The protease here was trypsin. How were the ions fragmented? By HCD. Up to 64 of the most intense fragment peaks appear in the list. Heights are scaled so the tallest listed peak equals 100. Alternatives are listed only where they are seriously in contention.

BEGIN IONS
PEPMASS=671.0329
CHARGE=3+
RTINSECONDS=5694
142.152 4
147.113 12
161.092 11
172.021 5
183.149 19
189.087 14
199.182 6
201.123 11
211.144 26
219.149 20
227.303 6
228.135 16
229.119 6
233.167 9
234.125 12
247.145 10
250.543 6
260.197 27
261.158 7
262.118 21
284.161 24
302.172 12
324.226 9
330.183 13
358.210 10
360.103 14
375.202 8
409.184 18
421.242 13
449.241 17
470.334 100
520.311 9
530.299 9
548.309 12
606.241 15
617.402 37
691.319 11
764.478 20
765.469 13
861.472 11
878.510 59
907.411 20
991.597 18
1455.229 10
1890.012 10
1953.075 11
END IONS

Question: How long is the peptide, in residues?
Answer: 17 residues in total.

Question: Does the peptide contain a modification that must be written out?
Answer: No.

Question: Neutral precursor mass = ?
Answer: The expression (m/z − 1.00728) × 3 evaluates to 2010.077 Da.

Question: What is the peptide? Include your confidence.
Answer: TSIFVEDDIINFFPIIK
Confidence: 0.99
Also possible: nothing close

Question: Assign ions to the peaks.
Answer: 470.33: y4 | 878.51: y7 | 617.40: y5 | 260.20: y2 | 211.14: internal-PI | 284.16: b3-18 | 262.12: internal-NF | 764.48: y6 | 219.15: internal-FV-28 | 907.41: b8 | 183.15: internal-PI-28 | 991.60: y8 | 409.18: internal-NFF | 449.24: b4 | 228.14: internal-IN | 189.09: b2 | 360.10: internal-EDD | 421.24: a4 | 147.11: y1 | 302.17: b3 | 234.13: internal-NF-28 | 548.31: b5 | 201.12: internal-SI | 161.09: a2 | 247.15: internal-FV | 358.21: internal-FPI | 530.30: b5-18 | 324.23: internal-PII | 520.31: a5 | 233.17: internal-IF-28 | 375.20: internal-INF | 261.16: internal-IF | 229.12: internal-VE

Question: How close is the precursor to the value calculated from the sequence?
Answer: Error +2.7 ppm vs. calculated m/z 671.0311.